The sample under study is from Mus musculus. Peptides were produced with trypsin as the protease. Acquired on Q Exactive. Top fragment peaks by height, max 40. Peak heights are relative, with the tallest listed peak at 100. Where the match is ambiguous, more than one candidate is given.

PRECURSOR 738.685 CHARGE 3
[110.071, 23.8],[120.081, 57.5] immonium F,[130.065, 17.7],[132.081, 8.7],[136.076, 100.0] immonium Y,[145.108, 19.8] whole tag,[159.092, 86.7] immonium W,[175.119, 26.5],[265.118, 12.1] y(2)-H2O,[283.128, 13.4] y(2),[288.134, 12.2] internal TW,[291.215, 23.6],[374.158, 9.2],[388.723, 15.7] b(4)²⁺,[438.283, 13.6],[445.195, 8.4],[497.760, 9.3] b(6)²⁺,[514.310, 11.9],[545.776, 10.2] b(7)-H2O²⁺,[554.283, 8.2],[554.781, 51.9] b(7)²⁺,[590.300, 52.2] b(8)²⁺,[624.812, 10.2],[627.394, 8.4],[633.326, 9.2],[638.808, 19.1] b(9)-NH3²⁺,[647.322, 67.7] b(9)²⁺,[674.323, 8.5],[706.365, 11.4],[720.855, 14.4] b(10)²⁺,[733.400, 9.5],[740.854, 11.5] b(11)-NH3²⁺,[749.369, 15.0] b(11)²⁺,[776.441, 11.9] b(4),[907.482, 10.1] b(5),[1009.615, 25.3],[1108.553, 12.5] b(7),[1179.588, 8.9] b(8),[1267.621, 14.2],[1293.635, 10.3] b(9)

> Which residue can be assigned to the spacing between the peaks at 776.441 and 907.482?
Spacing 131.041 -> methionine (M), residue mass 131.040.

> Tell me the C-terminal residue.
Threonine, symbol T.

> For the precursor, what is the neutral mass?
2213.033 Da, from (m/z − 1.00728) × 3.

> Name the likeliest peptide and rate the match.
[iTRAQ4plex]-TK[iTRAQ4plex]EEMSNANFGFTWYT 99%

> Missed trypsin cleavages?
Cleavage was missed after K2, for a total of 1.

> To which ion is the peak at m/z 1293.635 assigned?
The m/z 1293.635 peak is b(9), meaning the first 9 residues (TKEEMSNAN), charge 1+.